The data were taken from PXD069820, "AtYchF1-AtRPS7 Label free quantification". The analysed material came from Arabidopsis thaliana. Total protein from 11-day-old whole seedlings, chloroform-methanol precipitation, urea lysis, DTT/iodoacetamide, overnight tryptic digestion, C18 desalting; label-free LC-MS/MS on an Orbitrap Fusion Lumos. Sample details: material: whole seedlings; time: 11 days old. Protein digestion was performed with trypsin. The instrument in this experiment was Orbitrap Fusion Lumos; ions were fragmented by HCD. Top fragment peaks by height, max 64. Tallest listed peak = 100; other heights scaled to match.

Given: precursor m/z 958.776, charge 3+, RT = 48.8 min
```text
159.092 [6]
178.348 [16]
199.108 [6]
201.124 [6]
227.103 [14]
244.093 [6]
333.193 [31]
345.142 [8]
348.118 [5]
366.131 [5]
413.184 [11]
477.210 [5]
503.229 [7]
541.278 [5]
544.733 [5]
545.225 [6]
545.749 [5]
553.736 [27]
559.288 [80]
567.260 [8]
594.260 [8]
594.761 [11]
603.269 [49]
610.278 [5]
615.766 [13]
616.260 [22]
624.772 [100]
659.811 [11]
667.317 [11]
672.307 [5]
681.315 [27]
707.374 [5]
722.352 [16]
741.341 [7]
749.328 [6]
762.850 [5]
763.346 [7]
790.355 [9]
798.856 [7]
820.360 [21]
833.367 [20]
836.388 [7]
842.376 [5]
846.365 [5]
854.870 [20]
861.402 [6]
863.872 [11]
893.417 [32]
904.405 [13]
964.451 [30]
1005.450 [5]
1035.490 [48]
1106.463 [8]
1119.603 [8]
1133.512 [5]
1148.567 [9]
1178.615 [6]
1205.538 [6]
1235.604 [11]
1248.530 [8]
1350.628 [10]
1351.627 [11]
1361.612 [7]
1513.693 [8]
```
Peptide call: [+43.0058]-VGGTNHSHATQDLYDSIAAGNYPEWK (highly likely, 85%) / another sequence or form (less likely, 15%)
Intensity explained: 75% | Backbone bonds with an ion: 16 of 25 | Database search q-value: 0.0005 | Residues the ladder does not order: V1-H8, P23-E24, W25-K26
Peak identities:
mz,ion
333.193,y2
559.288,y4
722.352,y5
836.388,y6
893.417,y7
964.451,y8
1035.490,y9
1148.567,y10
1235.604,y11
1350.628,y12
1513.693,y13
833.367,b8
904.405,b9
1005.450,b10
503.229,b10^2+
1133.512,b11
567.260,b11^2+
1248.530,b12
624.772,b12^2+
1361.612,b13
681.315,b13^2+
762.850,b14^2+
820.360,b15^2+
863.872,b16^2+
541.278,y4-H2O
667.317,y12-NH3^2+
615.766,b12-H2O^2+
616.260,b12-NH3^2+
672.307,b13-H2O^2+
854.870,b16-H2O^2+
199.108,int. PE-CO
201.124,int. SI
227.103,int. PE
244.093,int. QD
345.142,int. TQD
348.118,int. YDS-H2O
366.131,int. YDS
413.184,int. PEW
159.092,immonium W
763.346,b14^2+ iso1
1351.627,y12 iso1